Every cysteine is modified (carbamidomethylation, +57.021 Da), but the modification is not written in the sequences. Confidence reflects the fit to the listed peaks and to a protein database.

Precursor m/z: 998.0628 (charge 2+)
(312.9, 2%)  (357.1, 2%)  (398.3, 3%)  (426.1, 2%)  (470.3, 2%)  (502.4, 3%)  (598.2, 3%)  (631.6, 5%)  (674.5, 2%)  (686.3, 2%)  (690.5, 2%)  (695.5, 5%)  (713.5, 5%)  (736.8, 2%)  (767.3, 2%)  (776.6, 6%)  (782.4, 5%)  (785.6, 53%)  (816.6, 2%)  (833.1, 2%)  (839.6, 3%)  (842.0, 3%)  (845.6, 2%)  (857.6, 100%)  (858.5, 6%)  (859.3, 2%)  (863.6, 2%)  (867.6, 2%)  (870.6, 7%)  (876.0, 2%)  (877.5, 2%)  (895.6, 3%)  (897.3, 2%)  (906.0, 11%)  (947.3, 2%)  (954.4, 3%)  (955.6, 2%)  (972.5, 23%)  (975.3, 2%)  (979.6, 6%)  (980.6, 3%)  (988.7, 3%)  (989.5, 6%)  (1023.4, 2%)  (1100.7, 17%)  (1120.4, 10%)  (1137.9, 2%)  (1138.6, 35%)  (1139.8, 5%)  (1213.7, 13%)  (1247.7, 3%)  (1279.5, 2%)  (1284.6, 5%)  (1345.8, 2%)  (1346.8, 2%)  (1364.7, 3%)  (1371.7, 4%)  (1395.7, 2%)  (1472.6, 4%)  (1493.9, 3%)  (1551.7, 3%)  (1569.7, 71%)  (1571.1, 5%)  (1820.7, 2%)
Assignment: LAAGIPTSALKDPEETLLR
Assignment confidence: 0.99
Mass error: +3.1 ppm | Intensity explained: 80% | Bonds covered: 13 of 18 | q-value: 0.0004 | Protein match: Endo-1,4-beta-xylanase A (xynA1_1, A0A136WID8) | Residues: 975-993 | Organism: Anaerotignum neopropionicum | Precursor neutral mass: 1994.111 Da | Termini: one end was not made by the enzyme
Peaks accounted for: 857.6 y7 | 1569.7 y14 | 785.6 y14^2+ | 1138.6 b12 | 972.5 y8 | 1100.7 y9 | 1213.7 y10 | 906.0 y17^2+ | 1120.4 b12-H2O | 870.6 y16^2+ | 858.5 y7 iso1 | 631.6 y5 | 1284.6 y11 | 782.4 b9 | 1371.7 y12 | 1472.6 y13 | 502.4 y4 | 1493.9 b15 | 1551.7 y14-H2O | 1364.7 b14 | 842.0 y15^2+ | 398.3 a5 | 895.6 b10 | 839.6 y7-H2O | 954.4 y8-H2O | 867.6 a10 | 686.3 y12^2+

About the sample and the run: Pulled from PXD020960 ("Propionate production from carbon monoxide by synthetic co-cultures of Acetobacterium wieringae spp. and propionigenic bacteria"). The study covers Acetobacterium wieringae and Anaerotignum neopropionicum DSM 3847. The sample: strain: Acetobacterium wieringae strain JM + Anaerotignum neopropionicum DSM 3847; material: cell pellet; treatment: carbon monoxide with 20 mM acetate; medium: basal medium with 1 mM formate, 0.1 g/L yeast extract, 20 mM acetate, CO/N2/CO2 (50:30:20) headspace; time: day 15; extract: SDS lysate, in-gel trypsin digest; fraction: gel slice 1. Enzymatic digestion was performed using trypsin. The fragmentation method was CID, and the measurements were made on LTQ Orbitrap. Fragment tolerance: 0.5 m/z.